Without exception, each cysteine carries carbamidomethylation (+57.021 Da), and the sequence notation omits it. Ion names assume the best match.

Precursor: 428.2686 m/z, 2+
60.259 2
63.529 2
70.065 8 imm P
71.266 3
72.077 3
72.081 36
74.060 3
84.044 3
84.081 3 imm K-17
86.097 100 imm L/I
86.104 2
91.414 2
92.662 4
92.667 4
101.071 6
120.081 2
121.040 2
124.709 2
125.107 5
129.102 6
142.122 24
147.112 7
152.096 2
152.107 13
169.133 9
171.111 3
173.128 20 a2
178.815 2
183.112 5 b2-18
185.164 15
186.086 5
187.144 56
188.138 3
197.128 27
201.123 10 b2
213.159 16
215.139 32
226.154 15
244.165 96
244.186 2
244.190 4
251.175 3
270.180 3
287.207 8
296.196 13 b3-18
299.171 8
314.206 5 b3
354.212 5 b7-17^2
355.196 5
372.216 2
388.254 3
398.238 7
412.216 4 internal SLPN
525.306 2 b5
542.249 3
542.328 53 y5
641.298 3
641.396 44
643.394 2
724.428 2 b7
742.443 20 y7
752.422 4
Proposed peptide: ISLPNKAL
Estimated probability: 95%
Theoretical neutral mass: 854.5226 Da | Precursor mass error: +0.1 ppm | Matched intensity: 33% | Backbone bonds with an ion: 5 of 7 | Protein: Ankyrin repeat domain-containing protein 30B (ANKRD30B, Q9BXX2) | Residues: 778-785 | Precursor neutral mass: 854.523 Da | Termini: one end was not made by the enzyme

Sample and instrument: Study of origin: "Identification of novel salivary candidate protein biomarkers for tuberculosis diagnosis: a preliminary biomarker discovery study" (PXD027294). Biological source: Homo sapiens. The protease here was trypsin. Measured on Q Exactive (HCD).